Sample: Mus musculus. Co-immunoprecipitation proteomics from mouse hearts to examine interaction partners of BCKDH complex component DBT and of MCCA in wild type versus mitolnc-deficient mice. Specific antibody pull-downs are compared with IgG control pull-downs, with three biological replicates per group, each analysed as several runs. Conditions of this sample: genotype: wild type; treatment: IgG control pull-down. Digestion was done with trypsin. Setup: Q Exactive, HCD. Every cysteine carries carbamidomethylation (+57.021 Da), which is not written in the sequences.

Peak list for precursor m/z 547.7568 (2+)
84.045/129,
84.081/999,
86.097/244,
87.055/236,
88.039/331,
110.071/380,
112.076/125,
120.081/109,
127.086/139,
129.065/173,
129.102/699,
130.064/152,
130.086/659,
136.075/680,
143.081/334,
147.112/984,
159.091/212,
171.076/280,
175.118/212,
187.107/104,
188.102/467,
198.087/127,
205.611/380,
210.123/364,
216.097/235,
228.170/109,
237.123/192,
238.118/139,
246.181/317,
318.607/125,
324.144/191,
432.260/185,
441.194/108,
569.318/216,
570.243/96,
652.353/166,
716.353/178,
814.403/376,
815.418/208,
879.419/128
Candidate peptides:
1. NTYM(ox)HWVK	near certain, 99%
Mods: oxidation on M4; Molecular formula: C50H71N13O13S; Precursor mass error: -2.2 ppm; Bonds covered: 6 of 7; Source protein: Immunoglobulin heavy variable V14-3 (Ighv14-3, A0A075B5R9); Residues: 50-57; Protein's organism: Mus musculus; Measured neutral mass: 1093.499 Da
Fragment assignments:
84.045/129 ?,
84.081/999 imm. K-NH3,
86.097/244 ?,
87.055/236 a1,
88.039/331 ?,
110.071/380 imm. H,
112.076/125 ?,
120.081/109 ?,
127.086/139 ?,
129.065/173 ?,
129.102/699 y1-H2O,
130.064/152 ?,
130.086/659 y1-NH3,
136.075/680 imm. Y,
143.081/334 ?,
147.112/984 y1,
159.091/212 imm. W,
171.076/280 ?,
175.118/212 ?,
187.107/104 ?,
188.102/467 a2,
198.087/127 b2-H2O,
205.611/380 ?,
210.123/364 ?,
216.097/235 b2,
228.170/109 y2-H2O,
237.123/192 ?,
238.118/139 ?,
246.181/317 y2,
318.607/125 ?,
324.144/191 internal HW,
432.260/185 y3,
441.194/108 ?,
569.318/216 y4,
570.243/96 ?,
652.353/166 y5-CH4SO,
716.353/178 y5,
814.403/376 ?,
815.418/208 y6-CH4SO,
879.419/128 y6